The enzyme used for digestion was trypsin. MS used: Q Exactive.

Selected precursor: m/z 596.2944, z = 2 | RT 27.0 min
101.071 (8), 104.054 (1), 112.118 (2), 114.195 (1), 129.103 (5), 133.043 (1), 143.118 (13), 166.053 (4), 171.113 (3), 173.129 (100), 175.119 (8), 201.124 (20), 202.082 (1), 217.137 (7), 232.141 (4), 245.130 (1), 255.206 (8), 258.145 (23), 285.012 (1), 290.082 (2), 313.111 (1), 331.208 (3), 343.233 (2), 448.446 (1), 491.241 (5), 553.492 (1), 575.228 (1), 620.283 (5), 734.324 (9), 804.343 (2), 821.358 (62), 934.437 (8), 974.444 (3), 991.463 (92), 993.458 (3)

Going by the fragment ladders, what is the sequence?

A precursor at m/z 596.2944 with charge 2+ means a neutral mass of 1190.574 Da.

Reading from the C-terminal end, the y series starts at water plus a proton (19.018):
y1 175.119: +156.101 = R
y2 232.141: +57.022 = G
y3 331.208: +99.067 = V
y4 491.241: +160.033 = C(+57.02)
y5 620.283: +129.042 = E
y6 734.324: +114.041 = N
y7 821.358: +87.034 = S
y8 934.437: +113.079 = L/I
y9 991.463: +57.026 = G
The last y ion falls 200.12 short of MH+, which corresponds to perhaps L/I + S, or T + V (order unknown)

The b-ion series, read from the N-terminus, with a start of 1.007 (one proton):
b2 201.124: +200.117 = perhaps L/I + S, or T + V (order unknown)
b3 258.145: +57.021 = G

Reading, N- to C-terminus: (200.117 Da)GLSNEC(+57.02)VGR (unresolved stretches are given as masses). I and L are not distinguished.

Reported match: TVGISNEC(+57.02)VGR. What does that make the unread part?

200.117 = TV (calculated 200.116)
Peptide mass: 1190.571 Da (calculated).

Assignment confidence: 99%
What each peak is: 173.129 a2, 991.463 y9, 821.358 y7, 258.145 b3, 201.124 b2, 143.118 int(GI-CO), 734.324 y6, 175.119 y1, 934.437 y8, 491.241 y4, 620.283 y5, 232.141 y2, 171.113 int(GI), 974.444 y9-NH3, 331.208 y3, 290.082 int(EC(+57.02)), 133.043 C(cam) immonium, 202.082 int(SN)